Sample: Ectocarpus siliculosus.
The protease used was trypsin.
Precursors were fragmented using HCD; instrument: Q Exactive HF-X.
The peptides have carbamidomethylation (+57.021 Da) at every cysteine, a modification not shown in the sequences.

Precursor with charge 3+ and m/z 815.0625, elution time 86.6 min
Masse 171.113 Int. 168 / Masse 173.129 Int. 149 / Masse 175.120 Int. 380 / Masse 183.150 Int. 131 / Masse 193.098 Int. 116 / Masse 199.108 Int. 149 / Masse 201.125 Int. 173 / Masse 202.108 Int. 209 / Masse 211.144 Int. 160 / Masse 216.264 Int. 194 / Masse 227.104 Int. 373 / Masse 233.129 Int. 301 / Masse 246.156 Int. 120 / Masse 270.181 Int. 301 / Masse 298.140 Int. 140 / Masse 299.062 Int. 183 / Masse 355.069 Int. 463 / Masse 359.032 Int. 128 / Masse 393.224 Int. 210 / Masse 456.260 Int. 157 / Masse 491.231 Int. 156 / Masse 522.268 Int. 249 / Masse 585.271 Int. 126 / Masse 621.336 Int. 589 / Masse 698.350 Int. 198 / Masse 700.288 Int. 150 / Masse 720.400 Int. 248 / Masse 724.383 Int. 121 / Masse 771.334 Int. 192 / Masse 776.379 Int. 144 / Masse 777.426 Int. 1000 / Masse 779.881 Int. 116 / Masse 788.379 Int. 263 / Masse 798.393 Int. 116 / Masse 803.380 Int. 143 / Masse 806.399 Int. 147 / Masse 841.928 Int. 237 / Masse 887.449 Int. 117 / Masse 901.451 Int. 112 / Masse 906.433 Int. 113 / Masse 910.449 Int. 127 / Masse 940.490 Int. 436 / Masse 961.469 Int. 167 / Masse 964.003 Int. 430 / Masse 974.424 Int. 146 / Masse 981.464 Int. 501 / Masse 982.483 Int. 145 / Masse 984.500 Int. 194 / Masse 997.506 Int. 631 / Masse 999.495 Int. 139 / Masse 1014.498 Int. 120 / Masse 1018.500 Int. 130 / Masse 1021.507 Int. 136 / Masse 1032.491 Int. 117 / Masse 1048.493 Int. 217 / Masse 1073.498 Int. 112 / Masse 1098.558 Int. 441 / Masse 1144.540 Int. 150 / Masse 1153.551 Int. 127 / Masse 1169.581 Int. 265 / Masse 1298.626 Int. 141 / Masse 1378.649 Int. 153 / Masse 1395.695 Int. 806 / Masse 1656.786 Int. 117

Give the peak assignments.
175.12 [y1 +R]; 246.16 [y2 +A]; 393.22 [y3 +F]; 522.27 [y4 +E]; 621.34 [y5 +V]; 720.40 [y6 +V]; 777.43 [y7 +G]; 940.49 [y8 +Y]; 997.51 [y9 +G]; 1098.56 [y10 +T]; 1395.70 [y13 +PEA]; 698.35 [y13++]; 779.88 [y14++ +Y]; 270.18 [b3 +GVL]; 456.26 [b4 +W]; 788.38 [b8]; 1048.49 [b10 +PY]; 724.38 [b8-CH4SO]; 984.50 [b10-CH4SO]; 199.11 [PE-CO internal]; 227.10 [PE internal]; 298.14 [PEA internal]

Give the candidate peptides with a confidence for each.
GVLWGGAM[+15.9949]PYPEATGYGVVEFAR
Posterior probability: 99%

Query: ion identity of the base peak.
The m/z 777.426 peak is y7, meaning the last 7 residues (GVVEFAR), charge 1+.